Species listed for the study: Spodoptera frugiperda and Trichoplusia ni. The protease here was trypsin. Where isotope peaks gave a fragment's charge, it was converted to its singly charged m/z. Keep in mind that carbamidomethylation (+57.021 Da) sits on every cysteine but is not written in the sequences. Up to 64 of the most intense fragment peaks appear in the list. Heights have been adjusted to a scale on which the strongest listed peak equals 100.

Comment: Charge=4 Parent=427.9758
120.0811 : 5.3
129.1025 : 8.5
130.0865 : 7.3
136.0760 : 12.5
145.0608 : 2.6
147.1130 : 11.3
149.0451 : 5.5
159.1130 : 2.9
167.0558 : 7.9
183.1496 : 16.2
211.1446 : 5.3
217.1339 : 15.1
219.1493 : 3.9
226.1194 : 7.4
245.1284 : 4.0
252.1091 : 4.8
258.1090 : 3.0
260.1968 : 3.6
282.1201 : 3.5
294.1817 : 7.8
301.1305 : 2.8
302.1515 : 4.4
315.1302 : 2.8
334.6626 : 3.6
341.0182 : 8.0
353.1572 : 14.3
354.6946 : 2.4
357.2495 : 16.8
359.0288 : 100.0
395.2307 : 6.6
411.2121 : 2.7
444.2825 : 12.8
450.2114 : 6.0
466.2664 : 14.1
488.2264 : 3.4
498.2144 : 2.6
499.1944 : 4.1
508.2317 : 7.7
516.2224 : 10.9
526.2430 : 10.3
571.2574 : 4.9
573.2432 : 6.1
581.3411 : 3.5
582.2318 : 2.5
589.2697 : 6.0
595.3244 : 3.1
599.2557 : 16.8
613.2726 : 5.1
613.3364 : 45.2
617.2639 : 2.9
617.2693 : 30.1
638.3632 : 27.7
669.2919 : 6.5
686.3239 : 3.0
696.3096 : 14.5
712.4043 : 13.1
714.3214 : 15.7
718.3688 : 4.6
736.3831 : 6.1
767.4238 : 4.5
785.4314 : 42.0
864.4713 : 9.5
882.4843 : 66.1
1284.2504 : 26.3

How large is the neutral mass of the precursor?
1707.874 Da, found by subtracting 1.00728 from the m/z and multiplying the difference by 4.

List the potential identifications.
TNHYTPLPFGHSPLK (0.99)

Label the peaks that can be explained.
- y1 +K, 147.1130
- y2 +L, 260.1968
- y3 +P, 357.2495
- y4 +S, 444.2825
- y5 +H, 581.3411
- y6 +G, 638.3632
- y7 +F, 785.4314
- y8 +P, 882.4843
- b3 +TNH, 353.1572
- b4 +Y, 516.2224
- b5 +T, 617.2693
- b6 +P, 714.3214
- y1-H2O, 129.1025
- y1-NH3, 130.0865
- y7-H2O, 767.4238
- y8-H2O, 864.4713
- b4-H2O, 498.2144
- b4-NH3, 499.1944
- b5-H2O, 599.2557
- b6-H2O, 696.3096
- a4, 488.2264
- a5, 589.2697
- a6, 686.3239
- int PL-CO, 183.1496
- int PL, 211.1446
- int PF-CO, 217.1339
- int PF, 245.1284
- int NH, 252.1091
- int GHS, 282.1201
- int HY, 301.1305
- int PFG, 302.1515
- int PFGHS, 526.2430
- F immonium, 120.0811
- Y immonium, 136.0760

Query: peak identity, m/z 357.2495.
m/z 357.2495 is assigned as y3, that is, the last 3 residues (PLK), charge 1+.

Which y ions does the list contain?
y1, y2, y3, y4, y5, y6, y7 and y8.